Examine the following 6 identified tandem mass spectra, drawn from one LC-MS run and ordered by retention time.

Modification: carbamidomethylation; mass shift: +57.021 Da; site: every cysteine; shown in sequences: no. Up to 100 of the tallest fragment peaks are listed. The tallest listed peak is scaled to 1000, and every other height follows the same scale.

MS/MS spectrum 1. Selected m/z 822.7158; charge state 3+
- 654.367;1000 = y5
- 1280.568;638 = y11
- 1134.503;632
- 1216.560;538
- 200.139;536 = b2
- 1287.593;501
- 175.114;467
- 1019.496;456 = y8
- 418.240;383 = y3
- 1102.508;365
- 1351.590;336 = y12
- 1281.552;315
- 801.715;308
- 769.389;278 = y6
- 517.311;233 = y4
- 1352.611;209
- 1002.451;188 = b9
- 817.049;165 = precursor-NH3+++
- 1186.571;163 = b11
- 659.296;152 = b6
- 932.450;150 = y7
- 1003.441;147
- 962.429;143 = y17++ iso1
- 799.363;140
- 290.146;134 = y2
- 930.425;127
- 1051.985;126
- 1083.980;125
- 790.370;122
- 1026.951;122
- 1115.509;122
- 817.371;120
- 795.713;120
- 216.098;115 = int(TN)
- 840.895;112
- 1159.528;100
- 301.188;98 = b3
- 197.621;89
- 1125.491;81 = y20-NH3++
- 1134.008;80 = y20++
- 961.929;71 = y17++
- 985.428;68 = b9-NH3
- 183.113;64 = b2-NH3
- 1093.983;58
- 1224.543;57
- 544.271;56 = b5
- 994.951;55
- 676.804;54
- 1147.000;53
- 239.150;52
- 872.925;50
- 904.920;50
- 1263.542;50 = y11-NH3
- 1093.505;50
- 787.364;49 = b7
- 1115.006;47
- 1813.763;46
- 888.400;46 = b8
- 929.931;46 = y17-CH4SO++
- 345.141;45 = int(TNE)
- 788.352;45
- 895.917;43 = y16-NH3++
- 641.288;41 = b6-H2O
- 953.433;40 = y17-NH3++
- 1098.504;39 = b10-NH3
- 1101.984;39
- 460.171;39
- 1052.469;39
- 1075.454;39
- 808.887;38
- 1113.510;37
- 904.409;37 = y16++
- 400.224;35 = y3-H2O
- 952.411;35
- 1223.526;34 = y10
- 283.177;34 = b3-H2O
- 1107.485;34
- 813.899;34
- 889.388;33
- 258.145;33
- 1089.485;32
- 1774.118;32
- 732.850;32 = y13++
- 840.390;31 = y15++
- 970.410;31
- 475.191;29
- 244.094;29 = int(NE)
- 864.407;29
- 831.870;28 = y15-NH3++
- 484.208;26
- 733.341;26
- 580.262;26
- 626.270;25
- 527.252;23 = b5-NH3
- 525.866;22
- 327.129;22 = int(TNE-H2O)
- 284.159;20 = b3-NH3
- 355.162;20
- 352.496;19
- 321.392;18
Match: AKTNEDQTNLAGGM[Oxidation]SYDHVKDR
ID confidence: firm, 99%
Mods: oxidation on M14
Monoisotopic mass: 2465.1241 Da
Neutral mass: 2465.126 Da

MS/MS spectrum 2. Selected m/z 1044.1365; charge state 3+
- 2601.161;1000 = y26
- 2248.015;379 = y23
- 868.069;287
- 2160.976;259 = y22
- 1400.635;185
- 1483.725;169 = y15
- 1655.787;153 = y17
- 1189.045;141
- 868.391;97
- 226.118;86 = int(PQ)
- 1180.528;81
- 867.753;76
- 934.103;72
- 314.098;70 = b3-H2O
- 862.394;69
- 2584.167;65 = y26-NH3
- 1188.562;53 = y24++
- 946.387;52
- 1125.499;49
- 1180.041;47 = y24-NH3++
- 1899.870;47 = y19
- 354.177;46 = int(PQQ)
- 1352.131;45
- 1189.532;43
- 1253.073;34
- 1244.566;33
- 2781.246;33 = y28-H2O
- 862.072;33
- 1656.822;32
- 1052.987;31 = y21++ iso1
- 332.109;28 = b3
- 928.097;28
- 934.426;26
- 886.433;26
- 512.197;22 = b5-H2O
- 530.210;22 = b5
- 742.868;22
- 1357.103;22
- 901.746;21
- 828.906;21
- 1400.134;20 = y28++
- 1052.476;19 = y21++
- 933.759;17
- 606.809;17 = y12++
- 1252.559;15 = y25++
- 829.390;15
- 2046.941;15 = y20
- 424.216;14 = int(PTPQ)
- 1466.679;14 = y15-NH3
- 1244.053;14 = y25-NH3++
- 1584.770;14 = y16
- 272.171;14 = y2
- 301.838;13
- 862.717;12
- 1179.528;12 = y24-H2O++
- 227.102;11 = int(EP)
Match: DSEPTPQQSGGFEDATPSSGPSSGNSPTRPR
ID confidence: good, 90%
Mods: none
Monoisotopic mass: 3129.3871 Da
Neutral mass: 3129.388 Da

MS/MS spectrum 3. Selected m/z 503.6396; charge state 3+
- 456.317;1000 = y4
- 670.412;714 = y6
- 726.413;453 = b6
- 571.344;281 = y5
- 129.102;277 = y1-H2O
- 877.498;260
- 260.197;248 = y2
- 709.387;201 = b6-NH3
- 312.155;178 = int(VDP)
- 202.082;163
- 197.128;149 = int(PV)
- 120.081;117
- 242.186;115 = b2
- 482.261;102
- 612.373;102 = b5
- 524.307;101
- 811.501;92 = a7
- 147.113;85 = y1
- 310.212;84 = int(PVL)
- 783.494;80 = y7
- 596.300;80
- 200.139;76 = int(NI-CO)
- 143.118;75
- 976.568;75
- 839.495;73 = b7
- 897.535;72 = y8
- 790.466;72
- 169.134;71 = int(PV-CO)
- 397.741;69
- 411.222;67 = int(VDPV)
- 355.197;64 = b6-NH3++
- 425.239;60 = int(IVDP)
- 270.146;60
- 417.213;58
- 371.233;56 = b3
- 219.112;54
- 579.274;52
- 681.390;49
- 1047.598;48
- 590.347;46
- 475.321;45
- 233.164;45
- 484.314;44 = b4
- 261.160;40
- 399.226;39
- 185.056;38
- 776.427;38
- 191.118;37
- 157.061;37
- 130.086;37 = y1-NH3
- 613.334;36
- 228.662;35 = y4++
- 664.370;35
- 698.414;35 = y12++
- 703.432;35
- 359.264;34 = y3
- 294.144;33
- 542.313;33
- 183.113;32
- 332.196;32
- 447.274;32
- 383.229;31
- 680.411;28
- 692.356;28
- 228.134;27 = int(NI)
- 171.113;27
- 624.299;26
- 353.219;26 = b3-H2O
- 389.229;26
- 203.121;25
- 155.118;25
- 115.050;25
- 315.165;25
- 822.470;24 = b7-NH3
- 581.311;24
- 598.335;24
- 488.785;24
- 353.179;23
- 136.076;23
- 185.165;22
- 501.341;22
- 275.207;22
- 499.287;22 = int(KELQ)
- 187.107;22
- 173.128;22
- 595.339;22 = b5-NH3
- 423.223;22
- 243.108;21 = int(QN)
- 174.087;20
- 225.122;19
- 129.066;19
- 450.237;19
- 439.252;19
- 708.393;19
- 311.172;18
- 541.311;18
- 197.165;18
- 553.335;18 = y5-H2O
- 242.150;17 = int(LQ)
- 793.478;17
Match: LKELQNIVDPVLK
ID confidence: firm, 99%
Mods: none
Monoisotopic mass: 1507.8974 Da
Neutral mass: 1507.897 Da

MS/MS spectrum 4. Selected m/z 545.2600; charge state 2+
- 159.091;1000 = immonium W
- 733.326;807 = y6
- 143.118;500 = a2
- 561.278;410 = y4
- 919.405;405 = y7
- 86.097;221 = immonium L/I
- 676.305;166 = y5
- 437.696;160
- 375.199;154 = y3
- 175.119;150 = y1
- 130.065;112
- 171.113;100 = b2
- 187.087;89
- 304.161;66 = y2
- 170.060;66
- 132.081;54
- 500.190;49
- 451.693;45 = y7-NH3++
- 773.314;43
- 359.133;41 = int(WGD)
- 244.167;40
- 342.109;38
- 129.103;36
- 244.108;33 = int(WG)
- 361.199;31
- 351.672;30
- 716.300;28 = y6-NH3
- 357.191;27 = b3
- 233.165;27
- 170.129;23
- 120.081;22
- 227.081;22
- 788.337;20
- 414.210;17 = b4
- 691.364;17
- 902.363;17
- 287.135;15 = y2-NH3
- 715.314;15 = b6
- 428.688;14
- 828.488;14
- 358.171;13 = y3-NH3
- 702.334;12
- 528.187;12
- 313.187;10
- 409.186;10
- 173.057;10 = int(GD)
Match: GLWGDWAER
ID confidence: firm, 99%
Mods: none
Monoisotopic mass: 1088.5039 Da
Neutral mass: 1088.505 Da

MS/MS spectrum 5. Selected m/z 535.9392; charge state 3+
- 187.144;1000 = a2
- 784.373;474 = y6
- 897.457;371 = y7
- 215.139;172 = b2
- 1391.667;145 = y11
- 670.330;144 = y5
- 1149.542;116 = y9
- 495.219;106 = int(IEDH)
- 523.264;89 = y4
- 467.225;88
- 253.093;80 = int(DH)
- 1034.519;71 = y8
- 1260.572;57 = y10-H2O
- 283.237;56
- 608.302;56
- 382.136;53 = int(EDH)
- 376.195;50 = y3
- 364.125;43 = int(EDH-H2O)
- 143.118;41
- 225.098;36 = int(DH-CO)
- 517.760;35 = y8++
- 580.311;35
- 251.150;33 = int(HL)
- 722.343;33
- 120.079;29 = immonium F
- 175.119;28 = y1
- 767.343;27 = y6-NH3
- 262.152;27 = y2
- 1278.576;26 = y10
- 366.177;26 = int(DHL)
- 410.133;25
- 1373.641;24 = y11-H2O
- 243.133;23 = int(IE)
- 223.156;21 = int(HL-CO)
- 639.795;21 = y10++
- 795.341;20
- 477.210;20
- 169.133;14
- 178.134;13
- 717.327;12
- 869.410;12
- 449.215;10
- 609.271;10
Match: TIIEDHLNFFNSR
ID confidence: firm, 99%
Mods: none
Monoisotopic mass: 1604.7947 Da
Neutral mass: 1604.796 Da

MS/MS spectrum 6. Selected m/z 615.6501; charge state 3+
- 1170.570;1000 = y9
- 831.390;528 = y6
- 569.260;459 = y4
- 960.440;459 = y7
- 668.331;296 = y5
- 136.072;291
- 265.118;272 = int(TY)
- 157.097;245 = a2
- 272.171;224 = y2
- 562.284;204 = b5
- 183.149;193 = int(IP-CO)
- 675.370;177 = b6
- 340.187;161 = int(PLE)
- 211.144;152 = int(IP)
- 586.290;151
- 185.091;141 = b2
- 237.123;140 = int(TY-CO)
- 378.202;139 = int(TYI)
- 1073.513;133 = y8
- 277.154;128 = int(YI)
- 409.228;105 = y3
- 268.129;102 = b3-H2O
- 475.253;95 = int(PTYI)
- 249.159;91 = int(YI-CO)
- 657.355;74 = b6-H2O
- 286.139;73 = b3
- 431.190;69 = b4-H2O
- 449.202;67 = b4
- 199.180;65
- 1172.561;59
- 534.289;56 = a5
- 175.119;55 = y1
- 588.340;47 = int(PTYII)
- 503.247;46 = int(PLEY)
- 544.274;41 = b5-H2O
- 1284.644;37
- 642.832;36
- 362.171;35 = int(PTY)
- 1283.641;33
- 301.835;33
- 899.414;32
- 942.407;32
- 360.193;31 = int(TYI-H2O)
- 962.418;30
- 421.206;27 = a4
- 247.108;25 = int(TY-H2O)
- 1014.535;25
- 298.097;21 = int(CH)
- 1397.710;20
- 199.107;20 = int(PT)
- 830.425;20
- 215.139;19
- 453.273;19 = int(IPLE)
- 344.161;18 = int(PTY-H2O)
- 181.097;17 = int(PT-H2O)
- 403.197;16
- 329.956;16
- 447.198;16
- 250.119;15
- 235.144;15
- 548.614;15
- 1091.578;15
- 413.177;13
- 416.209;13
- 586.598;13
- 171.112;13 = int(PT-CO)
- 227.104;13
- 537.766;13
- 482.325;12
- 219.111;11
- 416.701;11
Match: SPTYIIPLEYVCHPR
ID confidence: firm, 99%
Mods: only the fixed ones
Monoisotopic mass: 1843.9291 Da
Neutral mass: 1843.928 Da

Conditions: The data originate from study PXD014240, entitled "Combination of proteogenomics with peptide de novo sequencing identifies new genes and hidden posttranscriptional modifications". Species sampled: Sordaria macrospora. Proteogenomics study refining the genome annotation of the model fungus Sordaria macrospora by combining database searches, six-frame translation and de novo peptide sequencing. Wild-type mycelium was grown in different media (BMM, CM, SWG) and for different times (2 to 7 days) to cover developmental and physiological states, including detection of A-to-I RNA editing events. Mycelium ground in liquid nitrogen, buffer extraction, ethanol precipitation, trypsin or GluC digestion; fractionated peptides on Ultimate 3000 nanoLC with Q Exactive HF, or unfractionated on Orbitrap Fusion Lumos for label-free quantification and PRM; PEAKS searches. Recorded for this sample: strain: R19027 (wild type); genotype: wild type; genome: PRJNA391581; material: mycelium; time: 7 days; medium: BMM liquid medium; method: trypsin digestion, pH 8. Digestion: trypsin.